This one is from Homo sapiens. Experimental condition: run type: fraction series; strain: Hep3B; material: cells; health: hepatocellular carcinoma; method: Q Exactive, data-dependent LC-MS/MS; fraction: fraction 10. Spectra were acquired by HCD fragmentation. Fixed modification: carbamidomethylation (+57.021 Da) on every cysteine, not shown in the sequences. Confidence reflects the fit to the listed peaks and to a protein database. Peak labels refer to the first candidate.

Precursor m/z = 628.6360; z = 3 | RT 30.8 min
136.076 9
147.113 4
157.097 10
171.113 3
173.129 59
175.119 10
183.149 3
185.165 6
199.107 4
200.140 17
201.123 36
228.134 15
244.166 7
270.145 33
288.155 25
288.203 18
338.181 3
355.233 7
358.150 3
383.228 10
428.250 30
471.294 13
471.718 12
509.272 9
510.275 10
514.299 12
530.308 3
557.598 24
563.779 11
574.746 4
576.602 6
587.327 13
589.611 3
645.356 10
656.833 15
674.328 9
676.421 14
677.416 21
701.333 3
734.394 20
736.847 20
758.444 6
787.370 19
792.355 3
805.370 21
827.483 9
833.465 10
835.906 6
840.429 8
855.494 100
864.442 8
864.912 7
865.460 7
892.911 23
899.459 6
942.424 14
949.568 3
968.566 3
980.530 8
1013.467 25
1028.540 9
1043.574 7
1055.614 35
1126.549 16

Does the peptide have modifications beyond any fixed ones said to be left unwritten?
No modification to report.

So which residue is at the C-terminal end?
R (arginine).

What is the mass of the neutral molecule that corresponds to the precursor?
With 1.00728 as the proton mass, (m/z − 1.00728) × 3 = 1882.886 Da.

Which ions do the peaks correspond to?
175.119	y1
288.203	y2
514.299	y4
674.328	y5
805.370	y6
942.424	y7
471.718	y7++
1013.467	y8
1126.549	y9
563.779	y9++
656.833	y11++
736.847	y12++
787.370	y13++
557.598	y14+++
576.602	y15+++
892.911	y16++
157.097	b2

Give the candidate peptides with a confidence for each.
VGGPTCSVIAHMCPEIR
Reliability: confident, 99%